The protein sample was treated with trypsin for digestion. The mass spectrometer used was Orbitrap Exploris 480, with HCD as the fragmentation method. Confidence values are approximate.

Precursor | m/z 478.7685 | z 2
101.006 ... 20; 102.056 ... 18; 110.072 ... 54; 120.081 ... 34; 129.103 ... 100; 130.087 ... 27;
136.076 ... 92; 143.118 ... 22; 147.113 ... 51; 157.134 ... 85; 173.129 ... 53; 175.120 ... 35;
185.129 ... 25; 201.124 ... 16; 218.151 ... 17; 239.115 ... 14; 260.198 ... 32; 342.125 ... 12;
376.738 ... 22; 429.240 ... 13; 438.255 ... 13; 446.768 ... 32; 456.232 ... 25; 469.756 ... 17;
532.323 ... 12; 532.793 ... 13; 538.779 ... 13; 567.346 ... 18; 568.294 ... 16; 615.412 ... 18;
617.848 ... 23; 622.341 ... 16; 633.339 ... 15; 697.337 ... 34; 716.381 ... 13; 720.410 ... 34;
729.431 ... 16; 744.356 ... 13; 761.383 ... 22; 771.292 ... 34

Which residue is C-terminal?
Lysine, symbol K.

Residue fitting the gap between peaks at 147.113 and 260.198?
The gap is 113.085, which matches leucine or isoleucine (L/I), residue mass 113.084.

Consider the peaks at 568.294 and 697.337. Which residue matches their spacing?
A difference of 129.043 is observed; it matches glutamate (E), residue mass 129.043.

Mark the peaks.
mz,ion
129.103,y1-H2O
110.072,imm H
147.113,y1
697.337,b6
446.768,parent-CH4SO^2
260.198,y2
130.087,y1-NH3
376.738,y6^2
615.412,y5
102.056,imm E
568.294,b5
633.339,b6-CH4SO
342.125,b3

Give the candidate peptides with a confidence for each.
M[+15.9949]GHLLELK (prob. 99%)